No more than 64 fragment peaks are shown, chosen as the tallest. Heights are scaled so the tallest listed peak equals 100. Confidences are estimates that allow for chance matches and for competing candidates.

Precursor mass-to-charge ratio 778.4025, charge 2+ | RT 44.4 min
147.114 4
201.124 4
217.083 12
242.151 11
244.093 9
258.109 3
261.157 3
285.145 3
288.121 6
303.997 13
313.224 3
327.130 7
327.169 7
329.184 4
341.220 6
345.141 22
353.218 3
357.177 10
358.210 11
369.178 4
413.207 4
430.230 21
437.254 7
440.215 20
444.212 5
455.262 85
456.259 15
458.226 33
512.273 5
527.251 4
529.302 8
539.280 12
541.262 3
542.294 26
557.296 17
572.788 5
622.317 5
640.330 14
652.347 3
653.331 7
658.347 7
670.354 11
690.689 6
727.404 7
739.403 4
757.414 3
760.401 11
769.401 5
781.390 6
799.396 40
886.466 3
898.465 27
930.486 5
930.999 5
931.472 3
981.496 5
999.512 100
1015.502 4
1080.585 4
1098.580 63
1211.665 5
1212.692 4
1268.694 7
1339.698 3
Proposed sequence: TDAGLVTVEQSPPGGK
Assignment confidence: almost certain
PTMs: none | Chemical formula: C66H110N18O25 | Calculated mass: 1554.7890 Da | Matched intensity: 83% | Protein's organism: Bos taurus | Measured neutral mass: 1554.790 Da | Order taken from the database: T1-D2
Assigned peaks: 147.114 y1 | 261.157 y3 | 358.210 y4 | 455.262 y5 | 542.294 y6 | 670.354 y7 | 799.396 y8 | 898.465 y9 | 999.512 y10 | 1098.580 y11 | 1211.665 y12 | 1268.694 y13 | 217.083 b2 | 288.121 b3 | 345.141 b4 | 458.226 b5 | 557.296 b6 | 658.347 b7 | 757.414 b8 | 886.466 b9 | 652.347 y7-H2O | 653.331 y7-NH3 | 781.390 y8-H2O | 981.496 y10-H2O | 1080.585 y11-H2O | 327.130 b4-H2O | 440.215 b5-H2O | 539.280 b6-H2O | 640.330 b7-H2O | 739.403 b8-H2O | 430.230 a5 | 529.302 a6 | 769.401 precursor-H2O^2 | 201.124 int(VT) | 242.151 int(AGL) | 244.093 int(DAG) | 258.109 int(EQ) | 341.220 int(AGLV) | 357.177 int(VEQ) | 444.212 int(VEQS)

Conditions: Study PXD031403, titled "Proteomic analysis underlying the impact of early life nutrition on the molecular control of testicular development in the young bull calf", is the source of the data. The sample originates from Bos taurus. The sample: material: testes parenchyma. Digestion of the proteins employed trypsin. Fragmentation: HCD; instrument: Q Exactive.